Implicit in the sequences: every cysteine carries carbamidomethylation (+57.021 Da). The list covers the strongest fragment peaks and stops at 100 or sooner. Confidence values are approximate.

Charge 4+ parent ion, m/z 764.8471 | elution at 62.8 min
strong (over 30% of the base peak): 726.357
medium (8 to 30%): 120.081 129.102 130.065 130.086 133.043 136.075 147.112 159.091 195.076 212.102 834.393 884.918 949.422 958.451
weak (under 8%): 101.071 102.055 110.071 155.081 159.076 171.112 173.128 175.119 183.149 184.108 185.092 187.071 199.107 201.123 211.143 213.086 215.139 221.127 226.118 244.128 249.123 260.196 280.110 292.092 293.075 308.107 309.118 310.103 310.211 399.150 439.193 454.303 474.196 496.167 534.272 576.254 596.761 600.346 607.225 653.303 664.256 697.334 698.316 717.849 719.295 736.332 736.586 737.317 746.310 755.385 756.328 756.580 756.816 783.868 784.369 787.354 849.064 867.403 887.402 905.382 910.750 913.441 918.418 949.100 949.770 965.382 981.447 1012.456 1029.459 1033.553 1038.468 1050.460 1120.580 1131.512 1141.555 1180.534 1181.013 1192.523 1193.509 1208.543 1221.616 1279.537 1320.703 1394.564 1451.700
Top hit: NPDADKGPWCFTTDPSVRWEYCNLK 99%
PTMs: only the fixed ones
Backbone bonds with an ion: 17 of 24
From protein: Plasminogen (PLG, P00747)
Taxon: Homo sapiens
Precursor neutral mass: 3055.359 Da
Stretches of unproven order: A4-K6, P15-R18, W19-E20, C22-N23
Fragment ions:
102.06  Imm-E
120.08  Imm-F
129.10  y1-H2O
130.09  y1-NH3
133.04  Imm-C(cam)
136.08  Imm-Y
147.11  y1
155.08  GP internal
159.08  DA-CO internal
159.09  Imm-W
184.11  a2
185.09  PS internal
187.07  DA internal
195.08  b2-NH3
212.10  b2
213.09  PD internal
221.13  FT-CO internal
244.13  DK internal
249.12  FT internal
260.20  y2
280.11  CF-CO internal
308.11  CF internal
309.12  b3-H2O
310.10  b3-NH3
399.15  PDAD internal
496.17  b5-NH3
534.27  y4
697.33  y5
698.32  b7
717.85  y11-NH3++
726.36  y11++
736.33  y24++++
736.59  y24++++ isotope
737.32  b13-NH3++
755.39  PSVRWE internal
783.87  y12++
784.37  y12++ isotope
787.35  b20+++
834.39  y13++
884.92  y14++
910.75  y22+++
949.10  y23+++
958.45  y15++
981.45  b9
1012.46  y7
1029.46  y16-H2O++
1038.47  y16++
1131.51  y17++
1180.53  b20++
1208.54  y19++
1451.70  y11

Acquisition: The biological material was derived from Homo sapiens. Recorded for this sample: material: ejaculated spermatozoa. The protease here was trypsin. For these spectra the fragmentation method was HCD.